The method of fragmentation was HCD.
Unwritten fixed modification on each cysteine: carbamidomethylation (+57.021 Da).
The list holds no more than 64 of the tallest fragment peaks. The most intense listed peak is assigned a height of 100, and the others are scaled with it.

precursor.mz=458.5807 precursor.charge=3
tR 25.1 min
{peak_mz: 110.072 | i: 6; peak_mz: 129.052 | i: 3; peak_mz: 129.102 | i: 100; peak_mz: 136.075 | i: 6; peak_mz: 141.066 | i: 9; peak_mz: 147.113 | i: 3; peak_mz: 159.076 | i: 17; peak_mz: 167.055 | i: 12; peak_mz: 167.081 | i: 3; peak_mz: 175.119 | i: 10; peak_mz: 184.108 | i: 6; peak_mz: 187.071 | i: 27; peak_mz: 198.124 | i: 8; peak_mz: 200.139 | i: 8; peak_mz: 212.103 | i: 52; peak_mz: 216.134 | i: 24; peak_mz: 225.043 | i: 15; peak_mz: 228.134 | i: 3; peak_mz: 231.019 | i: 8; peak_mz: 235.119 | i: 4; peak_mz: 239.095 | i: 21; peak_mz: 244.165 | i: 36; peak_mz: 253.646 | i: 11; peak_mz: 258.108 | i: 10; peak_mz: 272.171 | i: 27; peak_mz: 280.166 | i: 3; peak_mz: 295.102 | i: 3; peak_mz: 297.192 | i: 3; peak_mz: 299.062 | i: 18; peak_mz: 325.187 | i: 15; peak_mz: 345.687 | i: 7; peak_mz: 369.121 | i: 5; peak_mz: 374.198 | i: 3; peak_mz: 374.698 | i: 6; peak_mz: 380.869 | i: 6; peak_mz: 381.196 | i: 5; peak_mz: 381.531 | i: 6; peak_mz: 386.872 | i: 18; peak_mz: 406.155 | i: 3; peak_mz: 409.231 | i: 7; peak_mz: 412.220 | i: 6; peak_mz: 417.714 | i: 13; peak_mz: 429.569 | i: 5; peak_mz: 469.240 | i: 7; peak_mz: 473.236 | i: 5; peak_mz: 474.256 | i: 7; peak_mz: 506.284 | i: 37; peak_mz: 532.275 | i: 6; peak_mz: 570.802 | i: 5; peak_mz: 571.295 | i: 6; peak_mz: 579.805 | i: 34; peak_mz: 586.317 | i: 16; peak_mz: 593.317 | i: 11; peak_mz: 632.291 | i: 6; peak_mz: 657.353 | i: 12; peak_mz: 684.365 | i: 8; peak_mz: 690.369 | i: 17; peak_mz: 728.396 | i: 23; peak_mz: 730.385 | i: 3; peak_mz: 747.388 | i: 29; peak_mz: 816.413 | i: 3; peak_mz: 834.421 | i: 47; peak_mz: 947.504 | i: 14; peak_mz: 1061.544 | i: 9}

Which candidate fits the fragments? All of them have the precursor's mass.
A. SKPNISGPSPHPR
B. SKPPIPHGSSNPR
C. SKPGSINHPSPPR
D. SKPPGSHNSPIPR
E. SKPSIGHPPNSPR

A.

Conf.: 0.99
Fragment annotation:
110.072: Imm-H
175.119: y1+
198.124: b2-H2O+
216.134: b2+
253.646: y4++
272.171: y2+
325.187: int PNI
345.687: y6++
374.198: y7++
386.872: y11+++
409.231: y3+
412.220: int PNIS
417.714: y8++
429.569: y12+++
469.240: int PNISG
474.256: y9++
506.284: y4+
570.802: y11-H2O++
571.295: y11-NH3++
579.805: y11++
593.317: y5+
684.365: b7+
690.369: y6+
747.388: y7+
816.413: y8-H2O+
834.421: y8+
947.504: y9+
1061.544: y10+
Probable co-eluting peptide: GEAALNDPK (2+, m/z 457.73): y1+ 147.113, b2+ 187.071, y2+ 244.165, b3+ 258.108, y4+ 473.236, y5+ 586.317, y6+ 657.353, y7+ 728.396